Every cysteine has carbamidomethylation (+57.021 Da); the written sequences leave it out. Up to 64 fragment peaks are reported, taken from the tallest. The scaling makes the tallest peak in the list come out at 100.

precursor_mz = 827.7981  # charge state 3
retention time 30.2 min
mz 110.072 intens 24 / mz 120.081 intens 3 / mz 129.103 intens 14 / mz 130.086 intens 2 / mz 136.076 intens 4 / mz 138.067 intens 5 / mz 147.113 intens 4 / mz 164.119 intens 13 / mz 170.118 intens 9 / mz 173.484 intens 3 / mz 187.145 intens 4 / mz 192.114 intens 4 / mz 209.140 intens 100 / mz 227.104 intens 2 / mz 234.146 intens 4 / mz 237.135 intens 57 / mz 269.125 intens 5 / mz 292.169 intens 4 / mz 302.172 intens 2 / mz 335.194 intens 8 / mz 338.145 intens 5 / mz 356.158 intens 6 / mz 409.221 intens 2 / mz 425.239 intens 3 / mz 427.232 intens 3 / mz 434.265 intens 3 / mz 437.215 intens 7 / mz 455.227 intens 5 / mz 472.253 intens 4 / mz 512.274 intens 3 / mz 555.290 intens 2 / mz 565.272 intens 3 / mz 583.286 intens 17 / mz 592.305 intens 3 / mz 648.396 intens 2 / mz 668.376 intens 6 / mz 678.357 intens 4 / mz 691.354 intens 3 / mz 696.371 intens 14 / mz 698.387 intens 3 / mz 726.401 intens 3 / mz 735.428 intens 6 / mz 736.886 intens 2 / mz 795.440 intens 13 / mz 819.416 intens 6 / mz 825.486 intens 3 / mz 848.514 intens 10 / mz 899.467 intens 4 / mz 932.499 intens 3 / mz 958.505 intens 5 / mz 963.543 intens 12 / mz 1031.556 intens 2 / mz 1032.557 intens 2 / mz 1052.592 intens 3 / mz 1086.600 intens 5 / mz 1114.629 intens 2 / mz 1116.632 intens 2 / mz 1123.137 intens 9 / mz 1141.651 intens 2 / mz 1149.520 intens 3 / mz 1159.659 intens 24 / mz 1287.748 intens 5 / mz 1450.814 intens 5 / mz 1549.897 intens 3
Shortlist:
1. HVPGGGSVQIVYKPVDLSK[hydroxyisobutyryl]VTSK | highly likely
Mods: hydroxyisobutyrylation on K19; Formula: C112H185N29O34; Calculated mass: 2480.3639 Da; Precursor mass error: +3.5 ppm; Cleavages seen: 15 of 22; From protein: Microtubule-associated protein tau (Mapt, P10637); Residues: 591-613; Taxon: Mus musculus; Precursor neutral mass: 2480.372 Da
Fragment annotation:
a2+	209.140
b2+	237.135
H immonium	110.072
y10+	1159.659
y1-H2O+	129.103
y8+	963.543
y7+	848.514
y21++	1123.137
y3+	335.194
internal PGGGS	356.158
b9+	819.416
y6+	735.428
y11+	1287.748
internal PGGG	269.125
y12+	1450.814
internal PGGGSV	455.227
Y immonium	136.076
y1+	147.113
internal YK	292.169
y2+	234.146
y4+	434.265
b10+	932.499
internal PVDLSK[hydroxyisobutyryl]	726.401
internal PVDL	425.239
y13+	1549.897
internal PVDLS	512.274
b8+	691.354
internal SK[hydroxyisobutyryl]	302.172
y1-NH3+	130.086
y10-H2O+	1141.651
b11+ 13C	1032.557
y21-NH3++	1114.629
y5+	648.396
b11+	1031.556

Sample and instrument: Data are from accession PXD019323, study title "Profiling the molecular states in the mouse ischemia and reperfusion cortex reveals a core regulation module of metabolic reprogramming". Taxon: Mus musculus. Digestion of the proteins employed trypsin. Recorded with HCD fragmentation (instrument: Q Exactive Plus).